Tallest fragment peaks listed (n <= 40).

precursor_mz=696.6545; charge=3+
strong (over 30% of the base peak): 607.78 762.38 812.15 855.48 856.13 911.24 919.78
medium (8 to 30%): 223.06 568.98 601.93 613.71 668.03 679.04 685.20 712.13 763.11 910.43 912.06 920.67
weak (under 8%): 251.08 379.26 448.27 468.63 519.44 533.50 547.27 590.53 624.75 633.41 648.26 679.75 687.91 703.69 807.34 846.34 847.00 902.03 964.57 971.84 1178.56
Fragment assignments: y3 (379.26), y4-H2O (448.27), y11^2 (624.75), b12^2 (685.20), b13^2 (763.11), b14^2 (812.15), b15^2 (855.48), b8-NH3 (910.43), b16-H2O^2 (919.78)
Assignment: TQFSSC[+57.0215]ESLLESRPSM[+15.9949]GR 90%
Theoretical neutral mass: 2086.9412 Da
Precursor mass error: +0.2 ppm
Bonds covered: 5 of 17
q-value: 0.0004
From protein: Unconventional myosin-XVIIIb (MYO18B, Q8IUG5)
Position in protein: 2346-2363
Residues whose order the peaks leave open: T1-E7, S8-S12, M16-R18

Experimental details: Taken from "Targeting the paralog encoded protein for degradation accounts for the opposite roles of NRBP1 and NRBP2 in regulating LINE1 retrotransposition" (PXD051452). The sample analysed here came from Homo sapiens. The sample: strain: MCF-7; material: cells; extract: immunoprecipitate, in-gel trypsin digest. Digestion of the proteins employed trypsin. The fragment scans are low resolution (about ±0.5 m/z).